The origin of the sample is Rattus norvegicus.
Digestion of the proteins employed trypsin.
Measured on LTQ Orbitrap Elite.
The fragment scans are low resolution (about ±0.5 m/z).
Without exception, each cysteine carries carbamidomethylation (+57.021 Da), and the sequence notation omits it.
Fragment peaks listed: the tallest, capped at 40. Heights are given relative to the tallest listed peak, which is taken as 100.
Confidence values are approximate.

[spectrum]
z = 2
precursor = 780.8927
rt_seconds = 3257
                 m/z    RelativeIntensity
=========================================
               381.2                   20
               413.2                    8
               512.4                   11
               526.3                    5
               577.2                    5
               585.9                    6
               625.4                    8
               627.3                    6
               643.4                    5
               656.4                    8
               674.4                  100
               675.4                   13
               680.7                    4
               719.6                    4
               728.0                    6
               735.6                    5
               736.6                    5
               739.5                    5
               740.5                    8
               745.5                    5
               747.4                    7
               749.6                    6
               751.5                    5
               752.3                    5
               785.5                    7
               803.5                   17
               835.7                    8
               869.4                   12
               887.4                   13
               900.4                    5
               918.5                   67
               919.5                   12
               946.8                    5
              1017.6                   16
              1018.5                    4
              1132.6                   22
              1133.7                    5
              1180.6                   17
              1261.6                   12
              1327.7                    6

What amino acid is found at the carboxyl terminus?
Lysine, written K.

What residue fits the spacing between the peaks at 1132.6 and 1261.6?
Peak-to-peak difference 129.0; matches glutamate (E), residue mass 129.0.

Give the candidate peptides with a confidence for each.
{"ISVEDVDEPPVFSK": "very strong, 99%"}

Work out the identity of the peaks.
y3 +FSK 381.2, y6 +PPV 674.4, y7 +E 803.5, y8 +D 918.5, y9 +V 1017.6, y10 +D 1132.6, y11 +E 1261.6, b6 643.4, b8 +DE 887.4, b11 +PPV 1180.6, b12 +F 1327.7, y6-H2O 656.4, y7-H2O 785.5, y8-H2O 900.4, b5-H2O 526.3, b6-H2O 625.4, b7-H2O 740.5, b8-H2O 869.4, y6 isotope 675.4, y8 isotope 919.5, y9 isotope 1018.5, y10 isotope 1133.7